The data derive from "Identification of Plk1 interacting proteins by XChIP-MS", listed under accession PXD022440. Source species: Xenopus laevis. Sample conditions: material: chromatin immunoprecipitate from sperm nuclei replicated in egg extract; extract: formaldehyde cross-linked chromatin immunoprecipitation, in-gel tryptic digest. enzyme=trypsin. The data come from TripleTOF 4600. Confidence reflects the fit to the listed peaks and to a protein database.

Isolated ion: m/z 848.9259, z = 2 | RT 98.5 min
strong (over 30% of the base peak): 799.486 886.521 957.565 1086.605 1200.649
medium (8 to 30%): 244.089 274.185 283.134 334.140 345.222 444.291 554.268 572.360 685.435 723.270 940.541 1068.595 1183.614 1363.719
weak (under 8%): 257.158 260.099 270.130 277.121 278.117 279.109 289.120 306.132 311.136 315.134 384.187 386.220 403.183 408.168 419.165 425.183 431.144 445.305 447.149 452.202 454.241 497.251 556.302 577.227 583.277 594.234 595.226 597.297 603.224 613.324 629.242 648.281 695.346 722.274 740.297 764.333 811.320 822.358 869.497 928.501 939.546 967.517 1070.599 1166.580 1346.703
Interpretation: GEFYNEASNLQVAVR (near certain)
Modified residues: none | Molecular formula: C74H113N21O25 | Explained intensity: 78% | Bonds covered: 11 of 14 | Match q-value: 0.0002 | Taxon: Xenopus laevis | Precursor neutral mass: 1695.837 Da | Order not shown by the fragments: G1-F3, V14-R15
Ion assignments: 257.158 y2-NH3; 274.185 y2; 277.121 int EF; 278.117 int YN; 315.134 int NEA; 334.140 b3; 345.222 y3; 425.183 int FYN; 444.291 y4; 572.360 y5; 594.234 b5-NH3; 685.435 y6; 722.274 b6-H2O; 723.270 b6-NH3; 740.297 b6; 799.486 y7; 811.320 b7; 869.497 y8-NH3; 886.521 y8; 939.546 y9-H2O; 940.541 y9-NH3; 957.565 y9; 1068.595 y10-H2O; 1086.605 y10; 1183.614 y11-NH3; 1200.649 y11; 1346.703 y12-NH3; 1363.719 y12